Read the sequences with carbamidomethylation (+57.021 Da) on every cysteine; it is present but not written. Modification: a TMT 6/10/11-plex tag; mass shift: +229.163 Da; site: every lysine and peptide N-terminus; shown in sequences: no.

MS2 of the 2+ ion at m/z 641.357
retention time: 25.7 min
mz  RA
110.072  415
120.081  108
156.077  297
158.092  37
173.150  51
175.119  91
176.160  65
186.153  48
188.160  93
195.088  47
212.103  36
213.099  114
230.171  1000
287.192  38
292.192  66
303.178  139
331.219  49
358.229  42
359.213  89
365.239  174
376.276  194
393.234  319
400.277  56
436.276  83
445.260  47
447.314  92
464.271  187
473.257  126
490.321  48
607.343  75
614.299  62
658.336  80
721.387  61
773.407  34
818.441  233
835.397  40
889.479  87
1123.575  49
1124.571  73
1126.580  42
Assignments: y1 +K = 376.276, y2 +A = 447.314, y3 +C = 607.343, y4 +N = 721.387, y5 +P = 818.441, y6 +A = 889.479, b1 +Y = 393.234, b2 +A = 464.271, b5 +PNC = 835.397, b4-NH3 = 658.336, a1 = 365.239, a2 = 436.276, tag ion = 230.171
Candidates:
#1 YAPNCAK (99%)
Elemental formula: C51[13C]8H94N12[15N]2O15S
Monoisotopic mass: 1280.6953 Da
Explained intensity: 53%
Bonds covered: 6 of 6
Protein match: PDZ and LIM domain protein 7 (Pdlim7, Q3TJD7)
Organism: Mus musculus
Observed mass: 1280.699 Da

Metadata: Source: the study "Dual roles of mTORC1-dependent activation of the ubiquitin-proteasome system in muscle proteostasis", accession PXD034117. In terms of species, the sample is from Mus musculus. The sample: material: skeletal muscle. Enzyme: trypsin. Run on Q Exactive HF.